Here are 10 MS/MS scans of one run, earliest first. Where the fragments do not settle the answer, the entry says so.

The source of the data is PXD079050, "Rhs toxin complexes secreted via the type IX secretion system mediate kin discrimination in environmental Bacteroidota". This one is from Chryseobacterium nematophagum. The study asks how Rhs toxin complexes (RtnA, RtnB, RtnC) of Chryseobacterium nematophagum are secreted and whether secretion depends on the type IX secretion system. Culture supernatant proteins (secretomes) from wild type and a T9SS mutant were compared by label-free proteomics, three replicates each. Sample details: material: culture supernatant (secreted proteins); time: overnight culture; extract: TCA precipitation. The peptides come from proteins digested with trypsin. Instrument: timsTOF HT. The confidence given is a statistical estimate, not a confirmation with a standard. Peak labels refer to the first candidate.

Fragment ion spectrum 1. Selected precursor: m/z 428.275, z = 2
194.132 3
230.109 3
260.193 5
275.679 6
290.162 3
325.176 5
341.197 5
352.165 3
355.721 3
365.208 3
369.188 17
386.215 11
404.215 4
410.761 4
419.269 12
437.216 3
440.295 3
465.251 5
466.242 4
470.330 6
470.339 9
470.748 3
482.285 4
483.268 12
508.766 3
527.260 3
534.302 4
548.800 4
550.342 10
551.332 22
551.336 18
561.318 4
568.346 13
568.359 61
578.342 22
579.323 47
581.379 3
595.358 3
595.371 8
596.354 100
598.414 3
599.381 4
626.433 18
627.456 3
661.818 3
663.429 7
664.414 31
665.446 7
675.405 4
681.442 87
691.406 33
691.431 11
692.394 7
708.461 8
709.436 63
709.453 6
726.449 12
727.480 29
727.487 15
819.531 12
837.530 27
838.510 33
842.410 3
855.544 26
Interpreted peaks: b2 (230.109), y2 (260.193), b5-NH3++ (290.162), b3-NH3 (369.188), b3 (386.215), precursor-H2O++ (419.269), b4-H2O (465.251), b4-NH3 (466.242), y4 (470.330), b4 (483.268), a5 (568.359), b5-H2O (578.342), b5-NH3 (579.323), b5 (596.354), y5 (626.433), a6 (681.442), b6-H2O (691.431), b6 (709.436), y6 (727.480), precursor (855.544)
Peptide: QTRPILK, probability 95%
PTMs: none | Protein's organism: Homo sapiens | Order not fixed by the main ion series: none

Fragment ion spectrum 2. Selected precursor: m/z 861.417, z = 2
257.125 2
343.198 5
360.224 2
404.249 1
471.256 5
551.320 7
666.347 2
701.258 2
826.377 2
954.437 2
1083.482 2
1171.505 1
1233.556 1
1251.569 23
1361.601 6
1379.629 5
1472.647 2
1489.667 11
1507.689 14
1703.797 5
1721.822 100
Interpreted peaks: none made
Peptide: no reliable match

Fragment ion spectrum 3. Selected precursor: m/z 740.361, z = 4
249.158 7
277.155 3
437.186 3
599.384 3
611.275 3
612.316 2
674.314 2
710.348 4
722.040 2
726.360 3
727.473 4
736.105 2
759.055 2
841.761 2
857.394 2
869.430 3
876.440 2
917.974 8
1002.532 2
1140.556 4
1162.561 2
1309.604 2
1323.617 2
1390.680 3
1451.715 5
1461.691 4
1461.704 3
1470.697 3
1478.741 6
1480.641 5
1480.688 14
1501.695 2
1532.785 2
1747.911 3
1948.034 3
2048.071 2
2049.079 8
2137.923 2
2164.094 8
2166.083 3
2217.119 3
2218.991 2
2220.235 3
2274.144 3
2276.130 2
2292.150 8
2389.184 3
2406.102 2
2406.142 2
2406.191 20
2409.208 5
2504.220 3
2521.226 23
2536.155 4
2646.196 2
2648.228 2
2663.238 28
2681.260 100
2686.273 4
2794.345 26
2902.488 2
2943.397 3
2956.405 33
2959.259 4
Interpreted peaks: none made
Peptide: none found
Some peaks fit a peptide that may have been co-isolated: YIC(cam)DNQDTISSKLKEC(cam)C(cam)DKPLLEK (4+), giving b2 (277.155), b3 (437.186), y6 (727.473), y8 (1002.532), y9 (1162.561), y12 (1532.785), y14 (1747.911), y16 (1948.034), y17 (2049.079), y18 (2164.094), y19 (2292.150), y20 (2406.191), y21 (2521.226), y22 (2681.260), y23 (2794.345)

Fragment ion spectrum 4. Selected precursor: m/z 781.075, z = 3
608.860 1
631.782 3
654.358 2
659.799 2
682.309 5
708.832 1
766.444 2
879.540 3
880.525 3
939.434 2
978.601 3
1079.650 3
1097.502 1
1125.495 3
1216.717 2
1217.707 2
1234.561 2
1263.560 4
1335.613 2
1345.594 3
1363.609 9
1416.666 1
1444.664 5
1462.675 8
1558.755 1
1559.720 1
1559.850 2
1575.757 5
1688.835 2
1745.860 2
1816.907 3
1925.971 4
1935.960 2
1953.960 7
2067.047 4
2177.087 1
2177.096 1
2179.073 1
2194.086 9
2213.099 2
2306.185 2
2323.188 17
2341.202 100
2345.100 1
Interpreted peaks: none made
Peptide: unassigned

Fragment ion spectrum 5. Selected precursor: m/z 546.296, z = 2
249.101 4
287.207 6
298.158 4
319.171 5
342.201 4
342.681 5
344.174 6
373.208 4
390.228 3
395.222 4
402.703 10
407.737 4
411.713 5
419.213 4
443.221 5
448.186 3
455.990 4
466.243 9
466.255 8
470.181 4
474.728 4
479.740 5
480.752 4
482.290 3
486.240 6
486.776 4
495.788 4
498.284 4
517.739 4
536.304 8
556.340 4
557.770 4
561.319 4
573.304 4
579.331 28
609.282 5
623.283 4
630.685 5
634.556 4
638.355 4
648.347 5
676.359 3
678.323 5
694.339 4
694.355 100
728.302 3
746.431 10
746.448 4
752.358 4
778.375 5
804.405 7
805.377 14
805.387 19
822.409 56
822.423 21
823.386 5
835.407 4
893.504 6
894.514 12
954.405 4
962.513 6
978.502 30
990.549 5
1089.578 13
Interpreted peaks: none made
Peptide: unassigned

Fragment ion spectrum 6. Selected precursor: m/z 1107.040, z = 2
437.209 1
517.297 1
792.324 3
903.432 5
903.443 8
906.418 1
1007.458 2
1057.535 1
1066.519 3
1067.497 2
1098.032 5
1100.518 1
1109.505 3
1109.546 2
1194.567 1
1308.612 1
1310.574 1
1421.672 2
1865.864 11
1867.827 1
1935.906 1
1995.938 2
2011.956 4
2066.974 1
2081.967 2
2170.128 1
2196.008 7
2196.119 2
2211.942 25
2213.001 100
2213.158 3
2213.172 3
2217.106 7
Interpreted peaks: none made
Peptide: no reliable match
Some peaks fit a peptide that may have been co-isolated: AEFPESMLNQYPEESINSK (2+), giving b7 (792.324), y8 (903.443), y10 (1194.567), y11 (1308.612), b11 (1310.574), y16 (1865.864)

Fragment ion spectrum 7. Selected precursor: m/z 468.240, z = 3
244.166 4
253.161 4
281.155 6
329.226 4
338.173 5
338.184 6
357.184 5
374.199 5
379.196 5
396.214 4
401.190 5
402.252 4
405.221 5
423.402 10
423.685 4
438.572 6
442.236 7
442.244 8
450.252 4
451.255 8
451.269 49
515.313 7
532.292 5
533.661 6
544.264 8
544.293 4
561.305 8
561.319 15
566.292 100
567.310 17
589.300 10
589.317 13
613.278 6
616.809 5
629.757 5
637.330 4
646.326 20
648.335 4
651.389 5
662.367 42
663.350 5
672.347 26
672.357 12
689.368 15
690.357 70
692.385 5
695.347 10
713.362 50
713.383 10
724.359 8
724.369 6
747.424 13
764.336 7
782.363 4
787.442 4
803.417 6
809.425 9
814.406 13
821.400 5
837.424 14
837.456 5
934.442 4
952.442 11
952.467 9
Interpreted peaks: none made
Peptide: no peptide assigned

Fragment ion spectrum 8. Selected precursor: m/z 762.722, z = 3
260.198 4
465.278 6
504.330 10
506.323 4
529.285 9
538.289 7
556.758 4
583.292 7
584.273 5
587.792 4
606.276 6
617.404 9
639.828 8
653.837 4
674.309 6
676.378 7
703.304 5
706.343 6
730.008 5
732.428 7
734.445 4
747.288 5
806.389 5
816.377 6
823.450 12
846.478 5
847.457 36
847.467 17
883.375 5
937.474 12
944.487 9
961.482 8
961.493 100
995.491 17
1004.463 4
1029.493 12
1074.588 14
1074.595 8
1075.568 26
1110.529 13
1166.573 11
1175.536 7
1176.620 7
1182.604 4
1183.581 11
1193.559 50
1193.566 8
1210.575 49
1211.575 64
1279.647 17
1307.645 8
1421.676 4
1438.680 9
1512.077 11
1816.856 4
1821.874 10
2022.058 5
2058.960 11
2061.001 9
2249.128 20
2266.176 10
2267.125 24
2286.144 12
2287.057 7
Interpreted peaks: none made
Peptide: no reliable match
Some peaks fit a peptide that may have been co-isolated: IITHPNFNGNTLDNDIMLIK (3+), giving y2 (260.198), y5 (617.404), b6 (676.378), y6 (732.428), b7 (823.450), y7 (846.478), y9 (1074.588)

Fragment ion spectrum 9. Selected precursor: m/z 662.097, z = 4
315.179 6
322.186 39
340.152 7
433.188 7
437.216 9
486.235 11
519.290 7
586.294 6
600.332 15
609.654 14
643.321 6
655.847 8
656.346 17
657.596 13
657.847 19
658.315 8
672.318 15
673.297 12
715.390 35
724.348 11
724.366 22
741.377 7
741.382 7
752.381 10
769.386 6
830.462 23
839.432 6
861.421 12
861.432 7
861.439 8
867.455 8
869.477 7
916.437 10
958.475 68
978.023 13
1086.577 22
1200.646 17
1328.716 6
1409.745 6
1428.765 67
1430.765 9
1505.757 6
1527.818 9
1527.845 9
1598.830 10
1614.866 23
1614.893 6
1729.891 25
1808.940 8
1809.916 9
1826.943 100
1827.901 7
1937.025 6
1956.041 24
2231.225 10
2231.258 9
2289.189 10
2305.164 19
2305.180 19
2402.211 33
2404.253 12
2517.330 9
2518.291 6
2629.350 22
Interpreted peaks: none made
Peptide: no confident match

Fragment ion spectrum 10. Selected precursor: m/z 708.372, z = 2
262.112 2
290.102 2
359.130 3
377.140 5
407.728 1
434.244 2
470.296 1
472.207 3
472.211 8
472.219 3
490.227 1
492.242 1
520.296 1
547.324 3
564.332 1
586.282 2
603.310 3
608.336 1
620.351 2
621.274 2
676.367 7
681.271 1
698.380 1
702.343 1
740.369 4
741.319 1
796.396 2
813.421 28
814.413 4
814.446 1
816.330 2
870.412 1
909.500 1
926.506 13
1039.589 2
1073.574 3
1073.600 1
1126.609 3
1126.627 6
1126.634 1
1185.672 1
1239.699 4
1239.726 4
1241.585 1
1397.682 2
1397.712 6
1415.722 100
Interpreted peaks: none made
Peptide: no reliable match